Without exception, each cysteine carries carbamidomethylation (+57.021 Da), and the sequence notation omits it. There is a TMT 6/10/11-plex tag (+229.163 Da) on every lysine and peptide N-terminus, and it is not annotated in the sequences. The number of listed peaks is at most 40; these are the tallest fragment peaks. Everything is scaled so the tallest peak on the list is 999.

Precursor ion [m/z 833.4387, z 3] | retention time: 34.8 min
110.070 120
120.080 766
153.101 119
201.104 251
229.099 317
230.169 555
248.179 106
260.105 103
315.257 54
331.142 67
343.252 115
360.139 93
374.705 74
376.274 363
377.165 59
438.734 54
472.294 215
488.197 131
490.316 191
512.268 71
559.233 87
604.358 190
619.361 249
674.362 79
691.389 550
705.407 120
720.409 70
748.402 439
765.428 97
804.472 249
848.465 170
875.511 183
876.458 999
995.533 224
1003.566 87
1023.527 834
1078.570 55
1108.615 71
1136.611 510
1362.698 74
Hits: {"IEFEQFLPMMQAISNNK": "99%"}
Modified residues: only the fixed ones
Chemical formula: C107[13C]8H182N24[15N]2O31S2
Matched intensity: 90%
Neutral mass: 2497.294 Da
Residues the ladder does not order: P8-M10
Fragment ions:
ion	m/z
b5	876.46
b6	1023.53
immonium F	120.08
cleaved tag	230.17
y4	691.39
b7	1136.61
b4	748.40
y1	376.27
PM internal	229.10
PM-CO internal	201.10
y5	804.47
b3	619.36
a6	995.53
b2	472.29
y2	490.32
y3	604.36
y6	875.51
a5	848.47
PMMQ internal	488.20
b1	343.25
MQ internal	260.11
PMM internal	360.14
y7	1003.57
PMMQA internal	559.23
y4-NH3	674.36
y10	1362.70
a7	1108.62
a4	720.41
MQA internal	331.14
a1	315.26

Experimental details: Digestion enzyme: trypsin. Peptides were fragmented with HCD.